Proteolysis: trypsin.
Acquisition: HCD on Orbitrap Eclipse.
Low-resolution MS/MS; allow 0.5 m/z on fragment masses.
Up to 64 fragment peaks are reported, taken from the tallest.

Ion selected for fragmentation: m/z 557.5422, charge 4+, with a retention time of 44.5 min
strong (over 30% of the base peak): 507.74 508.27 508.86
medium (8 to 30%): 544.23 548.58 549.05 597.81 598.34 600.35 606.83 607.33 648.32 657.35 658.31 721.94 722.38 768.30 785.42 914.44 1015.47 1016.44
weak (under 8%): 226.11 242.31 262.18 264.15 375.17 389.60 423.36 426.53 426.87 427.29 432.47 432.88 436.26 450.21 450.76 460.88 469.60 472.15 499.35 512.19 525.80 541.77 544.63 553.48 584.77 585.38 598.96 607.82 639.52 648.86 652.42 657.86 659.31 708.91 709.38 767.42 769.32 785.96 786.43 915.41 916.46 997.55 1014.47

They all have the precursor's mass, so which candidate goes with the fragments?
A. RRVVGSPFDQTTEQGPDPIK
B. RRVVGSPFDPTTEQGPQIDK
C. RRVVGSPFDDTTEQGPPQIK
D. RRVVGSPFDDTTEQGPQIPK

Answer: B
b and y ions that find a matching peak: 7 for A, 16 for B, 10 for C and 10 for D.

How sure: high
Peaks accounted for: 262.18 [y2], 375.17 [y3], 600.35 [y5], 657.35 [y6], 785.42 [y7], 914.44 [y8], 1015.47 [y9], 1014.47 [b9], 507.74 [b9 2+], 606.83 [b11 2+], 721.94 [b13 2+], 785.96 [b14 2+], 767.42 [y7-H2O], 768.30 [y7-NH3], 597.81 [b11-H2O 2+], 648.32 [b12-H2O 2+], 769.32 [y7-NH3 iso1], 915.41 [y8 iso1]